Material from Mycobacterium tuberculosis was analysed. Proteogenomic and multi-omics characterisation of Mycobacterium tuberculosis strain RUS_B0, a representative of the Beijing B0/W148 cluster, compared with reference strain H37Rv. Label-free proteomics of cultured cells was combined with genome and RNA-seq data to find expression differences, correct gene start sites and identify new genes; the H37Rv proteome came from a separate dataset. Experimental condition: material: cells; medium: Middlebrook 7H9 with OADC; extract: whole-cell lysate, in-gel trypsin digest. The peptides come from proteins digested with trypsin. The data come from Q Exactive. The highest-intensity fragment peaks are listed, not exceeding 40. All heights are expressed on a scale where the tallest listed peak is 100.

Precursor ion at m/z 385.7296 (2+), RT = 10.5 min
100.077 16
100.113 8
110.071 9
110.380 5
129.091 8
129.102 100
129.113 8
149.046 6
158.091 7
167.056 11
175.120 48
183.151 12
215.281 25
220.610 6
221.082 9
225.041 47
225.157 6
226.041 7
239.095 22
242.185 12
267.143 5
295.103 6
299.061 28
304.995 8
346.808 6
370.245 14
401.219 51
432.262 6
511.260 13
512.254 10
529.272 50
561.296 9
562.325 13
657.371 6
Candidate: KLPDAAR (60%); alternatively other (40%)
Precursor neutral mass: 769.445 Da
Annotated peaks: 129.11: immonium R; 158.09: y1-NH3; 175.12: y1; 225.16: b2-NH3; 242.19: b2; 511.26: y5-H2O; 512.25: y5-NH3; 529.27: y5